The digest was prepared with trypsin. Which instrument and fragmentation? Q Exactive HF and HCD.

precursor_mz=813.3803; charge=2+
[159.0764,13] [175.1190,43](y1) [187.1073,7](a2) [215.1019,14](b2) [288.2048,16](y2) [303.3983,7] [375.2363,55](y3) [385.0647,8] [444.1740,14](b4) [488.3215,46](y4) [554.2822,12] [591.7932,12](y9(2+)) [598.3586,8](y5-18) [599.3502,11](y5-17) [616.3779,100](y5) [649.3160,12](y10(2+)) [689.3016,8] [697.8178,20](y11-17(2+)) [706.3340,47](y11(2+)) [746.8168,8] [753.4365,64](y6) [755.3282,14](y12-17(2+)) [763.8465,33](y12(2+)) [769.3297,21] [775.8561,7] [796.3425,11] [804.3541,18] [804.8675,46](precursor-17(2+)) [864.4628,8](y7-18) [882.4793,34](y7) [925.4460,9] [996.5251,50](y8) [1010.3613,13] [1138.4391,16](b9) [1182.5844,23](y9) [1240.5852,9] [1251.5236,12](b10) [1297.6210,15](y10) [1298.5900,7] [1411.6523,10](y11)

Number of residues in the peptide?
Residues: 13.

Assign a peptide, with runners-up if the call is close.
1. VDNDE(+57.02)NEHQLSLR, 0.90

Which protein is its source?
Nucleophosmin (NPM1, P06748), residues 33 to 45.